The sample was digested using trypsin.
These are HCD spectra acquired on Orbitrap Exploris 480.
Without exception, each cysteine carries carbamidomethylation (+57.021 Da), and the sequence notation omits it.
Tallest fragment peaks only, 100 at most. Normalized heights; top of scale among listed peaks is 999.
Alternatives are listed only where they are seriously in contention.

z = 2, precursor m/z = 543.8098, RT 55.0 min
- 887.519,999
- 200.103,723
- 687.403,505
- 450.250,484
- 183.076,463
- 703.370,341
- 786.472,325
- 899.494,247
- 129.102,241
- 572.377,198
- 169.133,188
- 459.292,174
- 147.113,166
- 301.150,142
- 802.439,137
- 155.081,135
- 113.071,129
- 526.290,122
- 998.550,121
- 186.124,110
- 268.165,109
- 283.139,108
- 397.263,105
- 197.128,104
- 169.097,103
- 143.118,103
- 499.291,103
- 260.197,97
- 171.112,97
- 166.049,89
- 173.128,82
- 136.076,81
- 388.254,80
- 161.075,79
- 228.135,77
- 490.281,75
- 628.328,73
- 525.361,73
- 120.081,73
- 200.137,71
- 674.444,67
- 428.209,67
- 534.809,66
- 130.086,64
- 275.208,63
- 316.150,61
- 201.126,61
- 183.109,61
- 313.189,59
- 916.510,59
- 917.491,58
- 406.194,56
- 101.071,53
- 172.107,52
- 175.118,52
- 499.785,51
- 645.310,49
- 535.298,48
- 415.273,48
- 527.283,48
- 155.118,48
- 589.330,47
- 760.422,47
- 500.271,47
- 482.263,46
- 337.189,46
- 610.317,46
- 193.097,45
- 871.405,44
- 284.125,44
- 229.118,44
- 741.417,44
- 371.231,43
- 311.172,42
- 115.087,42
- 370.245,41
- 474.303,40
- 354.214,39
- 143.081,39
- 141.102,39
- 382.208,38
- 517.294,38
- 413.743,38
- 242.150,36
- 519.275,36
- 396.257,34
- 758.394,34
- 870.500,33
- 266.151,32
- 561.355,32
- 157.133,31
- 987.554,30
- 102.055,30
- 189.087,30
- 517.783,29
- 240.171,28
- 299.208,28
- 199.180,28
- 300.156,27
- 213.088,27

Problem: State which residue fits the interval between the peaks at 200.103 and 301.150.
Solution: Difference 101.047, in line with threonine (T) (residue mass 101.048).

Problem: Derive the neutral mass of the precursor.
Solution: It comes to 1085.605 Da, via (m/z − 1.00728) × 2.

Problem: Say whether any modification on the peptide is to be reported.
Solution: No, nothing to report.

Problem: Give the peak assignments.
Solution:
m/z 147.113: y1
m/z 260.197: y2
m/z 388.254: y3
m/z 459.292: y4
m/z 572.377: y5
m/z 687.403: y6
m/z 786.472: y7
m/z 887.519: y8
m/z 200.103: b2
m/z 301.150: b3
m/z 628.328: b6
m/z 129.102: y1-H2O
m/z 130.086: y1-NH3
m/z 370.245: y3-H2O
m/z 371.231: y3-NH3
m/z 870.500: y8-NH3
m/z 998.550: y9-NH3
m/z 499.291: y9-H2O(2+)
m/z 183.076: b2-NH3
m/z 283.139: b3-H2O
m/z 284.125: b3-NH3
m/z 382.208: b4-H2O
m/z 610.317: b6-H2O
m/z 172.107: a2
m/z 534.809: precursor-H2O(2+)
m/z 535.298: precursor-NH3(2+)
m/z 229.118: internal DL
m/z 242.150: internal QI
m/z 300.156: internal DLA
m/z 313.189: internal LAQ
m/z 316.150: internal TVD
m/z 101.071: imm Q

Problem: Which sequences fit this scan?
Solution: {"AQTVDLAQIK": "99%"}
Likely also present: GMPVNDVISR, 2+, precursor 544.28. Ions: y1 175.118, y4 474.303, y5 589.330, y6 703.370, y7 802.439, y8 899.494